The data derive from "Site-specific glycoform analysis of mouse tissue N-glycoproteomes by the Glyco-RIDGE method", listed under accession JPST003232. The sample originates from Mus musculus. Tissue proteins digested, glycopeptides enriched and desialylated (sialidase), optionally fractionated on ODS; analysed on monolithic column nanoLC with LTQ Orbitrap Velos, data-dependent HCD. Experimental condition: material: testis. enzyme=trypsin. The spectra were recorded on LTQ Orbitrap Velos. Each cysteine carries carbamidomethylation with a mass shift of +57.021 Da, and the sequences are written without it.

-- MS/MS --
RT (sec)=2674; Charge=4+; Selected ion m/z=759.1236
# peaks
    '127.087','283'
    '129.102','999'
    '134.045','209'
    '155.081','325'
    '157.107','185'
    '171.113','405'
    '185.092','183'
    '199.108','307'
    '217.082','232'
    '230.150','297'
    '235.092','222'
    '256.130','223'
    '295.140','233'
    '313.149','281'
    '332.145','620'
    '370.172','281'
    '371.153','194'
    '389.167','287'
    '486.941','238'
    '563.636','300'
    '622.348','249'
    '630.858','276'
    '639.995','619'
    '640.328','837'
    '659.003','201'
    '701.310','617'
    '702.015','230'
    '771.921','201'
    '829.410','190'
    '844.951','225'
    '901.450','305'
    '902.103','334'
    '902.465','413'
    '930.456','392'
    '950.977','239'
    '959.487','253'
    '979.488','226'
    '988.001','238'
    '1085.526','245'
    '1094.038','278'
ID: RPFRPRPPQQPTTEGGDGETKPSQGPTD
ID confidence: 0.90
Mods: none | Molecular formula: C128H201N41O45 | Calculated monoisotopic mass: 3032.4700 Da | Error: -1.6 ppm | Bond coverage: 12 of 27 | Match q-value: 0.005 | Peptide ends: one end was not made by the enzyme | Stretches of unproven order: R1-Q10, P11-T12, T13-E14, G15-D17, P22-Q24
Assigned peaks:
640.328	b17(3+) iso1
332.145	y3
639.995	b17(3+)
701.310	y7
171.113	internal-PT-CO
930.456	y9
155.081	internal-GP
199.108	internal-PT
901.450	b25(3+)
563.636	b14(3+)
230.150	internal-TK
389.167	y4
127.087	internal-GP-CO
313.149	internal-PSQ
370.172	internal-PSQG
1094.038	b20-H2O(2+)
630.858	b10(2+)
959.487	b17(2+)
622.348	b10-NH3(2+)
950.977	b17-NH3(2+)
486.941	b12(3+)
988.001	b18(2+)
295.140	internal-PSQ-H2O
217.082	y2-H2O
702.015	b19(3+)
979.488	b18-NH3(2+)
844.951	b14(2+)
256.130	internal-GPT
235.092	y2
134.045	y1
659.003	b18(3+)
771.921	b13-NH3(2+)
371.153	y4-H2O
829.410	y8
185.092	internal-PS